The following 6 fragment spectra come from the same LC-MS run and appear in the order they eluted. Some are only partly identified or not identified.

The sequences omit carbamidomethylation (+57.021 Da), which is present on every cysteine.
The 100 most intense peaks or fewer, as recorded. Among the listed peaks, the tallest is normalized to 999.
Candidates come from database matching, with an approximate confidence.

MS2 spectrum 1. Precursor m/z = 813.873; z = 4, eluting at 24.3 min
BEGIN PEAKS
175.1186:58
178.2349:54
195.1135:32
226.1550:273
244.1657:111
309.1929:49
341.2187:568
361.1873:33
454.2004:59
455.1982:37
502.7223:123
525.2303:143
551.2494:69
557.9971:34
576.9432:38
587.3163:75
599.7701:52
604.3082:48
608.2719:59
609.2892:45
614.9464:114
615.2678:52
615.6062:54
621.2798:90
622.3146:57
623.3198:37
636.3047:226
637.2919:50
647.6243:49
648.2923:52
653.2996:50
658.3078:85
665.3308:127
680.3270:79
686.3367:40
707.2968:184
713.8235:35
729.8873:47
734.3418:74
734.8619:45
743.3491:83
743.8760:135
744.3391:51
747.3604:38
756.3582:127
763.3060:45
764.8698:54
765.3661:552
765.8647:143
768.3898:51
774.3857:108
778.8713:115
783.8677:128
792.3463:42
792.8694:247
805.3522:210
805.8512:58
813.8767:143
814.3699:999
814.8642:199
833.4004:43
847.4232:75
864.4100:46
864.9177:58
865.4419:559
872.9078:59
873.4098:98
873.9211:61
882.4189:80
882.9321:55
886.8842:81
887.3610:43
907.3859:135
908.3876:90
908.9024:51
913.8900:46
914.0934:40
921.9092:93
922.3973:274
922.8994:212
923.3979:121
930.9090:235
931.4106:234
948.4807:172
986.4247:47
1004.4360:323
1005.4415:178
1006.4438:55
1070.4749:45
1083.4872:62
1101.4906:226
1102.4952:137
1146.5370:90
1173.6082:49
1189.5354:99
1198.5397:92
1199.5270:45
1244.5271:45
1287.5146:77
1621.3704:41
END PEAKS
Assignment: QQSQPTKESS[+79.9663]PPREEAPPPPPPTEDSCAK
Reliability: 60%
Close rivals: QQSQPTKES[+79.9663]SPPREEAPPPPPPTEDSCAK - 20%
The fragments leave the site open.
Species: Mus musculus
Fragment annotation for the first candidate: 454.2004 is y8^2 | 502.7223 is y9^2 | 551.2494 is y10^2 | 587.3163 is internal PPPPPT | 599.7701 is y11^2 | 648.2923 is y12^2 | 653.2996 is b17^3 | 886.8842 is b15-NH3^2 | 907.3859 is y8 | 908.3876 is y8 isotope | 921.9092 is b16-H2O^2 | 922.3973 is b16-NH3^2 | 922.8994 is b16-NH3^2 isotope | 923.3979 is b16-NH3^2 2nd isotope | 930.9090 is b16^2 | 931.4106 is b16^2 isotope | 986.4247 is y9-H2O | 1004.4360 is y9 | 1005.4415 is y9 isotope | 1006.4438 is y9 2nd isotope | 1101.4906 is y10 | 1102.4952 is y10 isotope | 1198.5397 is y11

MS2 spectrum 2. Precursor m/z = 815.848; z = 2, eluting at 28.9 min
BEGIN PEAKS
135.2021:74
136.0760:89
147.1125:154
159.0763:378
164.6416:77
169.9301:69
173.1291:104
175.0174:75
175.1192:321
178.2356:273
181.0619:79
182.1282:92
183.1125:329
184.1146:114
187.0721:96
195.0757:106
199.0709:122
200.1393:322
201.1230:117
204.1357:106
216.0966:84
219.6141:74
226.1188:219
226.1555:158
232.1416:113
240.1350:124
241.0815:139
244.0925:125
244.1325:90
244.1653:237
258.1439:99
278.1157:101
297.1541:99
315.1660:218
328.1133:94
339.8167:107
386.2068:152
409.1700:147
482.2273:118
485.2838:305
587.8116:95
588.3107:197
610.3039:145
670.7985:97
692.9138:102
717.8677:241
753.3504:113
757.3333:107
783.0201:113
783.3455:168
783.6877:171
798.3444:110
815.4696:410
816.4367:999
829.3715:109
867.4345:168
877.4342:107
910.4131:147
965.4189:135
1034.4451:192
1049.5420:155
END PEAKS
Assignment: VTNAIS[+79.9663]PESS[+79.9663]PGVGR
Reliability: 80%
Close rivals: VTNAIS[+79.9663]PES[+79.9663]SPGVGR - 20%
The fragments leave the site open.
Species: Mus musculus
Fragment annotation for the first candidate: 173.1291 is a2 | 175.1192 is y1 | 183.1125 is b2-H2O | 184.1146 is b2-H2O isotope | 201.1230 is b2 | 232.1416 is y2 | 297.1541 is b3-H2O | 315.1660 is b3 | 386.2068 is b4 | 485.2838 is y5 | 867.4345 is y9-H3PO4 | 965.4189 is y9 | 1034.4451 is y10-H3PO4

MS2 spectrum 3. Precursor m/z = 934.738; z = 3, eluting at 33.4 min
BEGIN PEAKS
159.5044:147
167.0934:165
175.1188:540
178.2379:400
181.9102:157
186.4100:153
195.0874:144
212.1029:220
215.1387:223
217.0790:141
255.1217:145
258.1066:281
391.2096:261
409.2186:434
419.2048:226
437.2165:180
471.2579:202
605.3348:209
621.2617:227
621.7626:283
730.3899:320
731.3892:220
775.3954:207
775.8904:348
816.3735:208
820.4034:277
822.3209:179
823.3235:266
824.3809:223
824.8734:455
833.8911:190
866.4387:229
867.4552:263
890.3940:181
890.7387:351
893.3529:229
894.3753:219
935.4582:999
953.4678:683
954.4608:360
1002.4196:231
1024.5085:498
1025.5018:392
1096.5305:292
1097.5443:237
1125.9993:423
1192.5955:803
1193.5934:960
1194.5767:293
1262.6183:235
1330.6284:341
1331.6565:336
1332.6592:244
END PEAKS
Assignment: ELGHCGGEAHGPGPSS[+79.9663]PAASSSSPYLGR
Reliability: 75%
Close rivals: ELGHCGGEAHGPGPS[+79.9663]SPAASSSSPYLGR - 15%
The fragments leave the site open.
Species: Mus musculus
Fragment annotation for the first candidate: 175.1188 is y1 | 212.1029 is internal GPG | 215.1387 is a2 | 258.1066 is internal GEA | 409.2186 is a4 | 419.2048 is b4-H2O | 437.2165 is b4 | 605.3348 is y5 | 621.2617 is b13-H2O^2 | 621.7626 is b13-H2O^2 isotope | 822.3209 is b8-H2O | 866.4387 is y8 | 893.3529 is b9-H2O | 953.4678 is y9 | 1024.5085 is y10 | 1192.5955 is y12 | 1193.5934 is y12 isotope

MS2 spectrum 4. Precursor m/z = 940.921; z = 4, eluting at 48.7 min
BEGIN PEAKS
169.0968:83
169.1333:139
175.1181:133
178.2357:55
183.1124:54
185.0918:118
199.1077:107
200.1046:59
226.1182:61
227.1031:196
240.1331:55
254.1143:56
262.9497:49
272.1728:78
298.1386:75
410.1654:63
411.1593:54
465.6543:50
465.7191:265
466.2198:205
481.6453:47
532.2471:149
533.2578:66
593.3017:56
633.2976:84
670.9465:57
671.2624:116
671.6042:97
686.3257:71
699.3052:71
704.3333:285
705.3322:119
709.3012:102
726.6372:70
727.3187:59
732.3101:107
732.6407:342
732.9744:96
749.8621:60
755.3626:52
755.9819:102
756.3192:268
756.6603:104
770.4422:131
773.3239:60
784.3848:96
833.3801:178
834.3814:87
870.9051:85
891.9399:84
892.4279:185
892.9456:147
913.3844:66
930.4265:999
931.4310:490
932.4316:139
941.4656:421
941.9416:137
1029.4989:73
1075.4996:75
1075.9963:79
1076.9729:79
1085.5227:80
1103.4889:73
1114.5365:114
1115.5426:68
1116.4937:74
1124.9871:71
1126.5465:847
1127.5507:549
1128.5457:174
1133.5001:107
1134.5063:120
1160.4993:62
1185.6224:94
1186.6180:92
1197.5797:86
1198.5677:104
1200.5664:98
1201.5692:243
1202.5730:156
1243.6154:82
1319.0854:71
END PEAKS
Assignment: SPSSS[+79.9663]PSSSAPEPQHSEHNLAAVAQAPVPEATGGAGDR
Reliability: 25%
Close rivals: SPSSSPS[+79.9663]SSAPEPQHSEHNLAAVAQAPVPEATGGAGDR - 10%; SPS[+79.9663]SSPSSSAPEPQHSEHNLAAVAQAPVPEATGGAGDR - 10%; S[+79.9663]PSSSPSSSAPEPQHSEHNLAAVAQAPVPEATGGAGDR - 10%
The fragments leave the site open.
Fragment annotation for the first candidate: 169.0968 is internal AP | 175.1181 is y1 | 185.0918 is b2 | 199.1077 is internal PE-CO | 200.1046 is internal AQ | 226.1182 is internal PQ | 227.1031 is internal PE | 254.1143 is b3-H2O | 298.1386 is internal APE | 465.7191 is y10^2 | 466.2198 is y10^2 isotope | 532.2471 is y6 | 633.2976 is y7 | 686.3257 is y8-H2O | 699.3052 is b8-H3PO4 | 704.3333 is y8 | 705.3322 is y8 isotope | 732.3101 is b21^3 | 755.9819 is b22^3 | 756.3192 is b22^3 isotope | 756.6603 is b22^3 2nd isotope | 833.3801 is y9 | 834.3814 is y9 isotope | 913.3844 is y10-NH3 | 930.4265 is y10 | 931.4310 is y10 isotope | 932.4316 is y10 2nd isotope | 1029.4989 is y11 | 1126.5465 is y12 | 1127.5507 is y12 isotope | 1128.5457 is y12 2nd isotope | 1197.5797 is y13

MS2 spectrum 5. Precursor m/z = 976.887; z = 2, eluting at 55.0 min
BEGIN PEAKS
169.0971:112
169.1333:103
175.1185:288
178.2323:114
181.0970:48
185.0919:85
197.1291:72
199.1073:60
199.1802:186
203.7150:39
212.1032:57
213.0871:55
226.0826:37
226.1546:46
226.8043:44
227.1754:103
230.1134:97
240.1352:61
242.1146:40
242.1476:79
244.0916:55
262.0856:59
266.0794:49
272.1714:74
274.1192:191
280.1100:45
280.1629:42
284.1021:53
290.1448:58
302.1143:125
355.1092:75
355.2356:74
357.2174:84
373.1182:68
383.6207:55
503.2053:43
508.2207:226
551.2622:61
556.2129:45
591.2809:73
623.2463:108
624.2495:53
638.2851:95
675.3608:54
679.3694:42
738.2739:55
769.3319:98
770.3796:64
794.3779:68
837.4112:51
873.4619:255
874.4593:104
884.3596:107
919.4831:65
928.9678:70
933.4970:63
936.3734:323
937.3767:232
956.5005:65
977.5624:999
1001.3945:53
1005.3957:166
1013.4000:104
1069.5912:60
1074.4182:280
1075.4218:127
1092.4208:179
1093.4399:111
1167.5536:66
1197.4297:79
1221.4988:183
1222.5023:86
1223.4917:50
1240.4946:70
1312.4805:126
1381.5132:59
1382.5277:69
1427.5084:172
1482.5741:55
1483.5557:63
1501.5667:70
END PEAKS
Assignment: LLQTCFSS[+79.9663]PTDDSMDR
Reliability: 90%
Calculated monoisotopic mass: 1951.7693 Da
Species: Mus musculus
Fragment annotation: 175.1185 is y1 | 199.1802 is a2 | 227.1754 is b2 | 290.1448 is y2 | 355.2356 is b3 | 503.2053 is y9-H3PO4^2 | 508.2207 is y4 | 623.2463 is y5 | 624.2495 is y5 isotope | 738.2739 is y6 | 936.3734 is y8 | 937.3767 is y8 isotope | 1005.3957 is y9-H3PO4 | 1092.4208 is y10-H3PO4

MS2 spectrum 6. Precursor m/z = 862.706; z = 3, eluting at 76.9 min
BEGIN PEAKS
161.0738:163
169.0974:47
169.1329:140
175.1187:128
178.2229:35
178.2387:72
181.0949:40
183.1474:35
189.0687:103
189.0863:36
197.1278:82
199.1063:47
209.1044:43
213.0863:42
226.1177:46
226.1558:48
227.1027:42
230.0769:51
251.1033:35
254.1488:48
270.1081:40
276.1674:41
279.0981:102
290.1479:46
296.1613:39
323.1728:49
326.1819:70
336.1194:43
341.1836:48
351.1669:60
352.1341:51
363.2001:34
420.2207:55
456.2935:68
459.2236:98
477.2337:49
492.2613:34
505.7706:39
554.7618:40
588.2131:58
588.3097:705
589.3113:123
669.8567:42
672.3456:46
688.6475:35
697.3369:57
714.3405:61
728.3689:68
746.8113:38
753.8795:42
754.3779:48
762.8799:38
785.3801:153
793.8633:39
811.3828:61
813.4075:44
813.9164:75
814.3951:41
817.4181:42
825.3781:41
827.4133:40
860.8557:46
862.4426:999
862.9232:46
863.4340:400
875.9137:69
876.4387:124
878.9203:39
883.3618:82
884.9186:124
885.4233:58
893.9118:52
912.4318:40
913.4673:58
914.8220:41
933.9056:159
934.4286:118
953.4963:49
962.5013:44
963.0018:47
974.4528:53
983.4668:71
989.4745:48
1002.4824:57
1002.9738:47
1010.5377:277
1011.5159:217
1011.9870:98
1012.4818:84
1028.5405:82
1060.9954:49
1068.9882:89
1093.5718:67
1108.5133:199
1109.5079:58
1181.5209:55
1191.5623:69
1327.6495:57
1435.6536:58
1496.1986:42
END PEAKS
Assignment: GMYDGPVFDLTTT[+79.9663]PKGGT[+79.9663]PAGSTR
Reliability: 65%
Close rivals: GMYDGPVFDLT[+79.9663]TTPKGGT[+79.9663]PAGSTR - 30%
The fragments leave the site open.
Species: Mus musculus
Fragment annotation for the first candidate: 161.0738 is a2 | 169.0974 is internal PA | 169.1329 is internal PV-CO | 175.1187 is y1 | 189.0687 is b2 | 189.0863 is internal ST | 197.1278 is internal PV | 226.1177 is internal PAG | 226.1558 is internal PK | 251.1033 is internal YD-CO | 254.1488 is internal GPV | 270.1081 is internal DGP | 276.1674 is y2 | 279.0981 is internal YD | 336.1194 is internal YDG | 352.1341 is b3 | 363.2001 is y3 | 420.2207 is y4 | 459.2236 is internal PVFD | 477.2337 is internal FDLT | 505.7706 is y11-H3PO4^2 | 554.7618 is y11^2 | 588.3097 is y6 | 589.3113 is y6 isotope | 697.3369 is y14-H3PO4^2 | 728.3689 is y8-H3PO4 | 753.8795 is y15-H3PO4^2 | 754.3779 is y15-H3PO4^2 isotope | 785.3801 is y9-H3PO4 | 793.8633 is y15-H2O^2 | 811.3828 is y16-H3PO4^2 | 883.3618 is y9 | 884.9186 is y17-H3PO4^2 | 885.4233 is y17-H3PO4^2 isotope | 933.9056 is y17^2 | 1010.5377 is y11-H3PO4 | 1068.9882 is y21-H3PO4^2 | 1108.5133 is y11 | 1109.5079 is y11 isotope | 1191.5623 is y12-H3PO4

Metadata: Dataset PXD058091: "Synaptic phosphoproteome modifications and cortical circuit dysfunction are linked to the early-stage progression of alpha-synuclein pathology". Biological source: Mus musculus. Mice were injected in the cortex or striatum with mouse alpha-synuclein preformed fibrils (PFFs) or monomeric alpha-synuclein as control to model early synucleinopathy. Phosphoproteomics of sensorimotor cortex homogenates 3 months post-injection compares PFF- versus monomer-injected animals for each injection site. Recorded for this sample: strain: C57; material: sensorimotor cortex homogenate; treatment: alpha-synuclein preformed fibrils; time: 3 months post-injection; extract: phosphopeptide enrichment (PolyMAC). Proteolysis was carried out with trypsin. Instrument: Orbitrap Fusion Lumos, HCD.